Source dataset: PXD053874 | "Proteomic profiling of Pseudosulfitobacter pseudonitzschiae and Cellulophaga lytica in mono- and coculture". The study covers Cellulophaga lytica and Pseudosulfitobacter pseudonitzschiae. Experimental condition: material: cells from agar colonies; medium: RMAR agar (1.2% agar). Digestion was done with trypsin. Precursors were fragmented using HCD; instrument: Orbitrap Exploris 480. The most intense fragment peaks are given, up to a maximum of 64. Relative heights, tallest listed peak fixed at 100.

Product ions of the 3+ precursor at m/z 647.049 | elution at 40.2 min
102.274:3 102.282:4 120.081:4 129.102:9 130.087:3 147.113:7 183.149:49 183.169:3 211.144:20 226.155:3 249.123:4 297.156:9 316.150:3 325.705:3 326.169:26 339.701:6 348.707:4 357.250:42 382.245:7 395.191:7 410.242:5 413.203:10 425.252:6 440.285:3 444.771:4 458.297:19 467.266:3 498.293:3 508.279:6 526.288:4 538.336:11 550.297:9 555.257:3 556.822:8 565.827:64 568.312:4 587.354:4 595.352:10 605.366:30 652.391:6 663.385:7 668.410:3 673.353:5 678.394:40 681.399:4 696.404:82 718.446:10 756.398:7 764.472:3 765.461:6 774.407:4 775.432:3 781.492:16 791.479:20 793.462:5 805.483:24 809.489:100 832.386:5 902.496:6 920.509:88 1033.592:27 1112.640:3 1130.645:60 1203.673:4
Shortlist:
1. KPGAAIGTIPIDSIFTPIK | 99%
Molecular formula: C91H151N21O25
Calculated mass: 1938.1190 Da
Backbone bonds with an ion: 15 of 18
Observed mass: 1938.125 Da
Stretches of unproven order: K1-P2, G3-A4, P17-I18
Assignments:
102.274 3 none
102.282 4 none
120.081 4 imm F
129.102 9 y1-H2O
130.087 3 y1-NH3
147.113 7 y1
183.149 49 IP-CO internal
183.169 3 none
211.144 20 IP internal
226.155 3 b2
249.123 4 FT internal
297.156 9 PGAA internal
316.150 3 IDS internal
325.705 3 none
326.169 26 PID internal
339.701 6 b8-H2O(2+)
348.707 4 b8(2+)
357.250 42 y3
382.245 7 none
395.191 7 none
410.242 5 PGAAI internal
413.203 10 PIDS internal
425.252 6 b5
440.285 3 y4-H2O
444.771 4 b10-H2O(2+)
458.297 19 y4
467.266 3 none
498.293 3 none
508.279 6 none
526.288 4 PIDSI internal
538.336 11 b6
550.297 9 none
555.257 3 none
556.822 8 y10-H2O(2+)
565.827 64 y10(2+)
568.312 4 none
587.354 4 y5-H2O
595.352 10 b7
605.366 30 y5
652.391 6 none
663.385 7 none
668.410 3 a8
673.353 5 PIDSIF internal
678.394 40 b8-H2O
681.399 4 none
696.404 82 b8
718.446 10 y6
756.398 7 none
764.472 3 none
765.461 6 none
774.407 4 none
775.432 3 none
781.492 16 a9
791.479 20 b9-H2O
793.462 5 y15(2+)
805.483 24 y7
809.489 100 b9
832.386 5 none
902.496 6 y8-H2O
920.509 88 y8
1033.592 27 y9
1112.640 3 y10-H2O
1130.645 60 y10
1203.673 4 b13-H2O